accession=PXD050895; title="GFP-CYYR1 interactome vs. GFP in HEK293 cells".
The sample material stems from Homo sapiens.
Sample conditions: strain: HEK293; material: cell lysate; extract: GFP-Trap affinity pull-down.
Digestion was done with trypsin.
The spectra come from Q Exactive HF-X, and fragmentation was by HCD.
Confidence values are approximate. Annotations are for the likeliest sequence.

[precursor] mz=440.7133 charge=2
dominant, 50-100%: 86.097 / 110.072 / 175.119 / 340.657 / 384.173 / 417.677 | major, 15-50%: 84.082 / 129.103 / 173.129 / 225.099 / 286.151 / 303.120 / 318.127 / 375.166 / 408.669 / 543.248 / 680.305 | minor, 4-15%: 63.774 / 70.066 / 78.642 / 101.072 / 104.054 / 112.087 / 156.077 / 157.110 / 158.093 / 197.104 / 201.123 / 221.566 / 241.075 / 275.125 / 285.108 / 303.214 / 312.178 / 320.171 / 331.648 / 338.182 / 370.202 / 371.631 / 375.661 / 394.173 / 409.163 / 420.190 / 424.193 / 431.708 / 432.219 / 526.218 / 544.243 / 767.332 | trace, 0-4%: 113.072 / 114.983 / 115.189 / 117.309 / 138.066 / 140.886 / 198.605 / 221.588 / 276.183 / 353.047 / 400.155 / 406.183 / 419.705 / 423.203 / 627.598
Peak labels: 175.119 y1 +R, 312.178 y2 +H, 543.248 y4 +CQ, 680.305 y5 +H, 340.657 y5++, 767.332 y6 +S, 384.173 y6++, 201.123 b2 +IS, 338.182 b3 +H, 157.110 y1-H2O, 158.093 y1-NH3, 526.218 y4-NH3, 375.166 y6-H2O++, 375.661 y6-NH3++, 320.171 b3-H2O, 173.129 a2, 431.708 prec-H2O++, 197.104 internal SH-CO, 225.099 internal SH, 241.075 internal HC, 86.097 immonium L/I, 101.072 immonium Q, 110.072 immonium H, 112.087 immonium R-NH3
Call: ISHCQHR - highly likely, 95%
Mods: none; Chemical formula: C35H57N15O10S; Monoisotopic mass: 879.4134 Da; Mass error: -1.5 ppm; Intensity explained: 63%; Bond coverage: 5 of 6; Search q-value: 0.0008; From protein: Golgin subfamily A member 4 (GOLGA4, Q13439); Location: 1250-1256; Protein's organism: Homo sapiens; Precursor neutral mass: 879.412 Da